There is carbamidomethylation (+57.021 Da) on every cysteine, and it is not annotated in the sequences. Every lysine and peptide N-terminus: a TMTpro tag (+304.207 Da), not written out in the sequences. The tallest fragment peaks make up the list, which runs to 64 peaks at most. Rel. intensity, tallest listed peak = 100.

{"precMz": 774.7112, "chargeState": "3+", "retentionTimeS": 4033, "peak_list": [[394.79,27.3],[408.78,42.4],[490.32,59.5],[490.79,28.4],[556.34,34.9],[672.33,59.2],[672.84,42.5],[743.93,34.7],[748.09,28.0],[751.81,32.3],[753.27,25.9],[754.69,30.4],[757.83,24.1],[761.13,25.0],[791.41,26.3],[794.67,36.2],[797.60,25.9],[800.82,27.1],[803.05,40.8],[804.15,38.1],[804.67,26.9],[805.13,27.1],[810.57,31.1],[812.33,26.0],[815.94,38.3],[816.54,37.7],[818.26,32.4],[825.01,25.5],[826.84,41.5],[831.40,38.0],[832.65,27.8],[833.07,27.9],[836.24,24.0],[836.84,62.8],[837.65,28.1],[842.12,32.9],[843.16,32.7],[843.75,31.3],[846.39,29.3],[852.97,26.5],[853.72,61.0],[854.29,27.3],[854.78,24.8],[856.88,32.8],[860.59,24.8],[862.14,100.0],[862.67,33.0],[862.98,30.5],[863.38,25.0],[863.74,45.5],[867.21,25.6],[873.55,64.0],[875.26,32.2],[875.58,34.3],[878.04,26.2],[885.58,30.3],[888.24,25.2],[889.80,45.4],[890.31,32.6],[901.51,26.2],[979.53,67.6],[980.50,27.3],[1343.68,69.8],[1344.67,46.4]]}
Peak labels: 901.51 = y8, 1343.68 = y12, 672.33 = y12++, 556.34 = b2, 816.54 = b4, 408.78 = b4++, 979.53 = b5, 490.32 = b5++, 853.72 = b12++, 980.50 = b5 13C, 1344.67 = y12 13C
ID: HNPYYPEDTGQVFQVSH, probability 35%
Neutral mass: 2321.112 Da

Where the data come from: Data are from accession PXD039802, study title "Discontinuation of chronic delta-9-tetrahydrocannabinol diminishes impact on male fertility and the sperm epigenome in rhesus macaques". Derived from Macaca mulatta. Seminal fluid proteins digested on S-Trap micro with trypsin, labelled with TMTpro 18-plex in two plexes with pooled references; 2D reversed-phase fractionation (20 fractions), 140-min LC, Orbitrap Fusion SPS-MS3. The sample: run type: fraction series; material: seminal fluid; mixed conditions: pre-THC, moderate THC, heavy THC and post-discontinuation samples plus pooled reference. Protease: trypsin. Spectra were acquired on Orbitrap Fusion. Fragments were measured at unit resolution, so match them within 0.5 m/z.